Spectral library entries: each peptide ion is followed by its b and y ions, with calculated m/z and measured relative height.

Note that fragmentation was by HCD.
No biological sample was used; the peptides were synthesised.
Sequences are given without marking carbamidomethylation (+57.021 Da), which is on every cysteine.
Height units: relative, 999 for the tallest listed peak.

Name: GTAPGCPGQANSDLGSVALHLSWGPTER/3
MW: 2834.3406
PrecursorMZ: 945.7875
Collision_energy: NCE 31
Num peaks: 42
159.076 43 b2
175.119 180 y1
230.114 13 b3
304.162 21 y2
327.166 21 b4
384.188 25 b5
405.209 15 y3
502.262 150 y4
541.773 280 y9^2
544.218 152 b6
559.283 487 y5
633.833 61 y11^2
641.271 11 b7
683.367 30 y12^2
698.293 15 b8
726.883 34 y13^2
745.363 358 y6
755.394 115 y14^2
811.936 149 y15^2
826.351 24 b9
832.395 999 y7
912.966 101 y17^2
945.479 741 y8
969.987 145 y18^2
1005.506 263 y19^2
1069.535 39 y20^2
1082.538 646 y9
1098.046 117 y21^2
1139.039 40 b23^2
1146.572 976 y22^2
1195.622 306 y10
1226.587 43 y23^2
1255.098 59 y24^2
1266.659 313 y11
1303.624 126 y25^2
1365.727 99 y12
1452.759 63 y13
1509.781 214 y14
1622.865 104 y15
1737.892 38 y16
1824.924 43 y17
1938.967 42 y18

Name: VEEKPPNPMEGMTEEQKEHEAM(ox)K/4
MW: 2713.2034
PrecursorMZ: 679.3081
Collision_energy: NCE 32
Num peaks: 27
147.113 49 y1
229.118 511 b2
294.148 53 y2
358.161 35 b3
365.185 141 y3
397.706 114 b7^2
446.232 252 b8^2
494.228 41 y4
573.266 34 y9^2
631.287 159 y5
640.943 237 y16^3
688.312 151 y11^2
711.308 41 y18^3
743.659 999 y19^3
753.832 57 y12^2
760.329 112 y6
782.343 482 y13^2
786.357 152 y20^3
794.404 615 b7
829.371 126 y21^3
846.864 674 y14^2
872.386 163 y22^3
888.424 61 y7
912.384 266 y15^2
960.910 474 y16^2
1066.458 183 y18^2
1114.985 585 y19^2

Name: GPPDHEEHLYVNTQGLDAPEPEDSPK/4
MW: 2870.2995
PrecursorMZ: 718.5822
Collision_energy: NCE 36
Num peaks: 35
147.113 44 y1
155.081 127 b2
244.166 147 y2
331.198 189 y3
336.664 82 y6^2
367.161 15 b4
446.225 123 y4
449.711 179 y8^2
450.186 98 b8^2
485.230 16 y9^2
497.228 62 b13^3
504.220 18 b5
506.728 189 b9^2
575.267 53 y5
588.259 258 b10^2
633.263 34 b6
637.794 215 b11^2
672.320 999 y6
694.815 301 b12^2
745.339 154 b13^2
762.305 43 b7
801.362 122 y7
809.368 49 b22^3
809.368 49 b14^2
837.879 170 b15^2
894.421 36 b16^2
898.415 649 y8
951.935 41 b17^2
969.452 121 y9
1012.448 145 b9
1084.479 137 y10
1175.512 112 b10
1254.585 20 y12
1274.580 101 b11
1388.623 31 b12

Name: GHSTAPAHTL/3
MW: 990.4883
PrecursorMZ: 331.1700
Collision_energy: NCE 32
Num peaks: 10
132.102 81 y1
195.088 999 b2
233.150 93 y2
269.653 111 y5^2
282.120 254 b3
370.208 183 y3
383.167 178 b4
441.246 114 y4
454.204 51 b5
538.298 168 y5

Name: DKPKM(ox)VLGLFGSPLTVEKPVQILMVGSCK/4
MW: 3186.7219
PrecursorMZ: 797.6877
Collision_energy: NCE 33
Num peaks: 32
147.113 519 y1
157.097 184 b4^3
244.129 457 b2
307.143 260 y2
394.175 263 y3
443.247 142 b8^2
451.197 999 y4
499.789 185 b9^2
550.265 645 y5
573.323 126 b10^2
616.331 252 y11^2
633.686 243 y17^3
645.350 222 b12^2
680.378 234 y12^2
681.306 747 y6
794.390 715 y7
798.787 147 b22^3
828.465 187 b7
844.957 696 y15^2
885.486 244 b8
901.499 329 y16^2
907.474 308 y8
950.026 838 y17^2
993.542 208 y18^2
998.570 362 b9
1022.052 256 y19^2
1035.533 234 y9
1095.587 200 y20^2
1231.654 927 y11
1289.692 179 b12
1359.749 167 y12
1488.791 157 y13

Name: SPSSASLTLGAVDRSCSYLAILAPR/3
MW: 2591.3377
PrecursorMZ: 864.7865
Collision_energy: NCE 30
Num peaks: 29
175.119 124 y1
185.092 331 b2
272.124 141 b3
272.172 36 y2
343.209 70 y3
359.156 36 b4
430.193 148 b5
456.293 70 y4
517.225 55 b6
569.377 34 y5
630.309 31 b7
640.414 74 y6
671.852 25 b14^2
703.882 196 y12^2
731.357 28 b8
753.498 24 y7
761.396 84 y13^2
810.930 74 y14^2
844.441 30 b9
846.448 177 y15^2
874.959 814 y16^2
920.431 28 b18^2
931.501 513 y17^2
982.025 999 y18^2
1038.567 488 y19^2
1082.083 982 y20^2
1117.602 362 y21^2
1161.118 410 y22^2
1204.634 518 y23^2

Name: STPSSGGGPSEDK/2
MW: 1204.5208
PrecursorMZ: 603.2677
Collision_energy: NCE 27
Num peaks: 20
147.113 6 y1
189.087 53 b2
262.140 16 y2
286.140 1 b3
373.172 3 b4
417.185 1 y9^2
460.204 2 b5
460.701 1 y10^2
478.214 2 y4
509.228 999 y11^2
559.752 15 y12^2
575.267 6 y5
632.289 7 y6
689.310 15 y7
728.321 1 b9
746.332 37 y8
815.353 3 b10
833.364 66 y9
920.396 54 y10
1017.448 129 y11

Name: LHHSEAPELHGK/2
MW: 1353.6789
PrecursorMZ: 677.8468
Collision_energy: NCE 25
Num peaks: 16
251.150 689 b2
341.193 117 y3
388.209 303 b3
552.775 999 y10^2
576.283 148 b10^2
604.284 118 b5
621.305 303 y11^2
675.321 132 b6
680.373 180 y6
751.410 111 y7
880.452 81 y8
901.416 70 b8
967.484 446 y9
1014.500 72 b9
1104.543 786 y10
1151.559 37 b10

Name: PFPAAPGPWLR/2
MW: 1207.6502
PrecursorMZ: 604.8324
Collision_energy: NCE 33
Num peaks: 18
175.119 198 y1
245.128 406 b2
342.181 51 b3
363.208 131 y6^2
398.727 132 y7^2
413.218 46 b4
482.772 688 y9^2
484.255 61 b5
556.306 85 y10^2
571.335 37 y4
581.308 30 b6
628.357 98 y5
725.409 999 y6
735.382 37 b8
796.446 291 y7
867.484 235 y8
964.536 901 y9
1111.605 42 y10